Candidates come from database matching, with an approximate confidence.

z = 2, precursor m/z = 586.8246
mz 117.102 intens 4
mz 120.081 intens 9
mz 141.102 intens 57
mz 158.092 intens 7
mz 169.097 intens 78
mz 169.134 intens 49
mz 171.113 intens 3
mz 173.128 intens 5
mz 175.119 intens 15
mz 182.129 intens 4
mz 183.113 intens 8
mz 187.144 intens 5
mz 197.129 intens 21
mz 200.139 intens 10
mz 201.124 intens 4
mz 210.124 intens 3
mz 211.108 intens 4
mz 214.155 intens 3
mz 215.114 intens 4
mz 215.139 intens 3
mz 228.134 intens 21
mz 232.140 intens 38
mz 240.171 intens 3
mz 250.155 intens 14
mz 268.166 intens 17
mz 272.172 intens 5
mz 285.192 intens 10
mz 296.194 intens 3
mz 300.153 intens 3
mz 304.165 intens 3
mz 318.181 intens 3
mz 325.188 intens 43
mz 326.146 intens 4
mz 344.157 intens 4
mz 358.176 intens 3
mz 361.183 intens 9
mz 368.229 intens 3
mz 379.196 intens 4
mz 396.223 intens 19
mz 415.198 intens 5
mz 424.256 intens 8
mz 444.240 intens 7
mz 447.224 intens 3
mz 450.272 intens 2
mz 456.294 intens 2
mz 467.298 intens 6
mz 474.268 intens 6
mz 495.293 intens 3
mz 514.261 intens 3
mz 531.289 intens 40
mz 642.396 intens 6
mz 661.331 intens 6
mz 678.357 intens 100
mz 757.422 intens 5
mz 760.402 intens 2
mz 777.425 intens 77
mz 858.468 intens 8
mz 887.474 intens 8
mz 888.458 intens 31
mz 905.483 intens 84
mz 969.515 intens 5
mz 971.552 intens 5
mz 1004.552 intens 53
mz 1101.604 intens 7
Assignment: APVQVFGLEGR
Posterior probability: 0.99
Bond coverage: 10 of 10
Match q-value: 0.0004
Neutral mass: 1171.635 Da
Fragment ions:
- imm(F), 120.081
- a2, 141.102
- y1-NH3, 158.092
- b2, 169.097
- internal-PV-CO, 169.134
- internal-GL, 171.113
- y1, 175.119
- internal-PV, 197.129
- internal-VQ-CO, 200.139
- y2-NH3, 215.114
- internal-VQ, 228.134
- y2, 232.140
- a3, 240.171
- b3-H2O, 250.155
- b3, 268.166
- internal-GLE, 300.153
- internal-VFG, 304.165
- internal-FGL, 318.181
- internal-PVQ, 325.188
- y3-NH3, 344.157
- y3, 361.183
- a4, 368.229
- b4-NH3, 379.196
- b4, 396.223
- internal-PVQV, 424.256
- y8-H2O 2+, 444.240
- internal-FGLE, 447.224
- a5, 467.298
- y4, 474.268
- b5, 495.293
- y5-NH3, 514.261
- y5, 531.289
- y6-NH3, 661.331
- y6, 678.357
- y7-NH3, 760.402
- y7, 777.425
- y8-H2O, 887.474
- y8-NH3, 888.458
- y8, 905.483
- y9, 1004.552
- y10, 1101.604

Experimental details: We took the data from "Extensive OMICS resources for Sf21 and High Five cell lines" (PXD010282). The study covers Spodoptera frugiperda and Trichoplusia ni. Sample conditions: strain: Sf21; material: cells; extract: tryptic peptides, high pH reversed-phase prefractionated; method: MaxQuant Andromeda peak list, HCD FTMS. Cleaved with trypsin. Processing: isotope clusters collapsed and converted to charge 1; other peaks left as measured.